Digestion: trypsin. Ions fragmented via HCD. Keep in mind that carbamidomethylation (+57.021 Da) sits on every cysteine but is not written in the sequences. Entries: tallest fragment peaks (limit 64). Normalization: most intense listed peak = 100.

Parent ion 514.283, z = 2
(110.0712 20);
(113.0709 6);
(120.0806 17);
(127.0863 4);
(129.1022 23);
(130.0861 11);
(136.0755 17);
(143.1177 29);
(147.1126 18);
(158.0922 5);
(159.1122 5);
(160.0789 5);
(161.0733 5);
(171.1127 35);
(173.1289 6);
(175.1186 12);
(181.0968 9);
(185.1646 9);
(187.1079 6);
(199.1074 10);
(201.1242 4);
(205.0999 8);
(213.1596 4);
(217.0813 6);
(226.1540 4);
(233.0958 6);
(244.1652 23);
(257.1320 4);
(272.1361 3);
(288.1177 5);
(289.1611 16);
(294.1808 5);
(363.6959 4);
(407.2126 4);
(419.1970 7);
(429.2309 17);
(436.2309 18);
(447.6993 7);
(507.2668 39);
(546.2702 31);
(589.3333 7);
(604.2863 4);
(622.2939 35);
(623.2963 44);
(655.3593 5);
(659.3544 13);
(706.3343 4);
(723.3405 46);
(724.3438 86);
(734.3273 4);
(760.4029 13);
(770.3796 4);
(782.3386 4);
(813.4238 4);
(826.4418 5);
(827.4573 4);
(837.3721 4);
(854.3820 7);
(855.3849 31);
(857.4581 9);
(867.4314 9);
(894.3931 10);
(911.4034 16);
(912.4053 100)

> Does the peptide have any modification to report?
The answer is no.

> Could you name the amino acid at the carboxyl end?
K, that is, lysine.

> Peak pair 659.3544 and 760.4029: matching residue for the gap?
Gap: 101.0485 | Match: threonine (T) | Residue mass: 101.0477

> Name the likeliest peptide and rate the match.
#1 GIPTLPMNGK | 99%

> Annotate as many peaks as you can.
171.1127: b2; 546.2702: y5; 143.1177: a2; 129.1022: y1-H2O; 147.1126: y1; 429.2309: y8^2; 760.4029: y7; 659.3544: y6; 130.0861: y1-NH3; 857.4581: y8; 187.1079: y2-NH3
Another precursor seems to contribute: LGMTDAFGGR (2+), giving 175.1186: y1; 289.1611: y3; 436.2309: y4; 507.2668: y5; 622.2939: y6; 723.3405: y7; 854.3820: y8; 911.4034: y9